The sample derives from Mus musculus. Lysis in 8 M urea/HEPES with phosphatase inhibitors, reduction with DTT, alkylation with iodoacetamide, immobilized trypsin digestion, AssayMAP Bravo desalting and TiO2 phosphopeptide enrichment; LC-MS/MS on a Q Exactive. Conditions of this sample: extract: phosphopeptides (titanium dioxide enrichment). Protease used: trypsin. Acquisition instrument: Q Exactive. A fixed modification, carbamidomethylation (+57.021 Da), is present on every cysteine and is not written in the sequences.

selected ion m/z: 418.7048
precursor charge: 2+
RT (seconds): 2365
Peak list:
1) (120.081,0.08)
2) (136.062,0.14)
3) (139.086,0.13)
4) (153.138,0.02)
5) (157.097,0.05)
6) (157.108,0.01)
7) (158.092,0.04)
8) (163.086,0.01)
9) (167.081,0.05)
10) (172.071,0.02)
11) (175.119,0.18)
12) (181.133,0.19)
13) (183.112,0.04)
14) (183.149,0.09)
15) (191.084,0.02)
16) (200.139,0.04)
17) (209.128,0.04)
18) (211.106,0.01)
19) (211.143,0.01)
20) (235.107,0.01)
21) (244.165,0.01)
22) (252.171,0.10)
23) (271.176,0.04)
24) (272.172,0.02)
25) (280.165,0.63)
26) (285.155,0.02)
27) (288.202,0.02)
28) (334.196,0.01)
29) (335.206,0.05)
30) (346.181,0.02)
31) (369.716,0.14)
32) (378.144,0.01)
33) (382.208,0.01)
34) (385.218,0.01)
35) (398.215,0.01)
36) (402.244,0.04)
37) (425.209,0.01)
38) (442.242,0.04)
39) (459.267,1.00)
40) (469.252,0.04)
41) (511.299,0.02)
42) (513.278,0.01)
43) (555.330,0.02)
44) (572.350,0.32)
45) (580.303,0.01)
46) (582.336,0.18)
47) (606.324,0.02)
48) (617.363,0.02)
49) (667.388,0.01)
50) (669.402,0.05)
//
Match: S(+79.97)PLGNIR (99%)
Modifications: phosphorylation on S1
Precursor mass error: -0.3 ppm
Bond coverage: 6 of 6
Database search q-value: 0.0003
From protein: Inner centromere protein (Incenp, Q9WU62)
Protein positions: 273-279
Order not shown by the fragments: none
Peaks accounted for:
mz,ion
459.267,y4
280.165,b3-H3PO4
572.350,y5
175.119,y1
369.716,precursor-H3PO4(2+)
183.149,internal PL-CO
335.206,y6(2+)
669.402,y6
167.081,b2-H3PO4
442.242,y4-NH3
271.176,y2-NH3
402.244,y3
158.092,y1-NH3
285.155,internal LGN
555.330,y5-NH3
172.071,internal GN
288.202,y2
385.218,y3-NH3
378.144,b3
382.208,internal PLGN
157.108,y1-H2O
211.143,internal PL